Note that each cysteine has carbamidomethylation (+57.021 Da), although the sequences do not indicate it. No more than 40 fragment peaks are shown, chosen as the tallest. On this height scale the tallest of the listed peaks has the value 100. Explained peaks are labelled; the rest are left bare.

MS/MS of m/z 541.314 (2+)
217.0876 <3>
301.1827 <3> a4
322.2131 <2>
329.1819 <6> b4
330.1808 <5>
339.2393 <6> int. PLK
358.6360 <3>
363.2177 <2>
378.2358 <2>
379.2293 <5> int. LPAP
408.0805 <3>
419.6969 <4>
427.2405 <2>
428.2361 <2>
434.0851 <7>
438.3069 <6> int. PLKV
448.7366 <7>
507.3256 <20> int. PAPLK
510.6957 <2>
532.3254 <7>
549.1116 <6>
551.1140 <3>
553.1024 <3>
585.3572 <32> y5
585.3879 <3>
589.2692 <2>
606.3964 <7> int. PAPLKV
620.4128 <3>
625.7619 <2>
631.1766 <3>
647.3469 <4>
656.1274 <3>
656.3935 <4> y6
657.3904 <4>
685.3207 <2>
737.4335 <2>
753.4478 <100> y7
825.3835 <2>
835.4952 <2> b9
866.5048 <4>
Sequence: SGALPAPLKVE (medium, 75%)
Observed mass: 1080.613 Da

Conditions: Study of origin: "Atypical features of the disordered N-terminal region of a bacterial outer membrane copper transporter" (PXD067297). Taxon: Caulobacter vibrioides NA1000. Sample details: strain: NA1000; medium: PYE. Proteins were digested with trypsin. Data acquired on timsTOF Pro.